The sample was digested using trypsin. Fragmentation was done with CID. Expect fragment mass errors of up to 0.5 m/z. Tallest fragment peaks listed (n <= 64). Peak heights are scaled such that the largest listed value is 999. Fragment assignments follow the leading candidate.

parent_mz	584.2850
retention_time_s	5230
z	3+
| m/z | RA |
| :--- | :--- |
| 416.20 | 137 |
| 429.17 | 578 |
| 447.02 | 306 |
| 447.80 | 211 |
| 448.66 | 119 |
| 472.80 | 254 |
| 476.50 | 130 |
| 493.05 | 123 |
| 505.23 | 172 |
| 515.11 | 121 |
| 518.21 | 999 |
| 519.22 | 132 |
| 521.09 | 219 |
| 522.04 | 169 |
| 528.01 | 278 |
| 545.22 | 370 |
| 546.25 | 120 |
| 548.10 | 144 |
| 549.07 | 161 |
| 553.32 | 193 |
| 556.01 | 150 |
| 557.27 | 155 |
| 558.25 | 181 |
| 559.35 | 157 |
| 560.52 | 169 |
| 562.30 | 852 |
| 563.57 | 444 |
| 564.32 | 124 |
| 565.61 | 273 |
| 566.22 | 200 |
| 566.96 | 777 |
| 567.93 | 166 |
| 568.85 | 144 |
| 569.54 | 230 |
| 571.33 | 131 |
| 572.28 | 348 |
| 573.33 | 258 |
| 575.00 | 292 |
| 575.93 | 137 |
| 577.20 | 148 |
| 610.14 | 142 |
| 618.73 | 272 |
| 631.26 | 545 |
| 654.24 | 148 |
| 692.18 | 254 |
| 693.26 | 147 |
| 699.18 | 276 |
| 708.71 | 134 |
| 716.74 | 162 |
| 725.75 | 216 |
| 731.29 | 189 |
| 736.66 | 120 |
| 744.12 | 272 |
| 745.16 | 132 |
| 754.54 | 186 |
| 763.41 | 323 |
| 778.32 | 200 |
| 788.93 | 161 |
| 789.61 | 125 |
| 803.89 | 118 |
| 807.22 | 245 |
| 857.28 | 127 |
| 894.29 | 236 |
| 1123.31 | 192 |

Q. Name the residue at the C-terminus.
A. Arginine (R).

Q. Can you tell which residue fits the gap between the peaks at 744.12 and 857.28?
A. The spacing comes out at 113.16. That corresponds to leucine or isoleucine (L/I), residue mass 113.08.

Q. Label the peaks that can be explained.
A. {"y3": 416.20, "y4": 545.22, "y5": 692.18, "y6": 807.22, "y7": 894.29, "y11 2+": 618.73, "y13 2+": 725.75, "b4": 515.11, "b7": 744.12, "b8": 857.28, "b8 2+": 429.17, "b9 2+": 472.80, "b14 2+": 788.93, "y4 isotope": 546.25, "y5 isotope": 693.26, "b7 isotope": 745.16}

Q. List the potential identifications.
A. NWDVSAALSDFEQLR
Certainty: 99%

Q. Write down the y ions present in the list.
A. y3, y4, y5, y6, y7, y11 and y13.

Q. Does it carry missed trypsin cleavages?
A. None present.

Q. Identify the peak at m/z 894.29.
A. m/z 894.29 is due to y7, that is, the last 7 residues (SDFEQLR), charge 1+.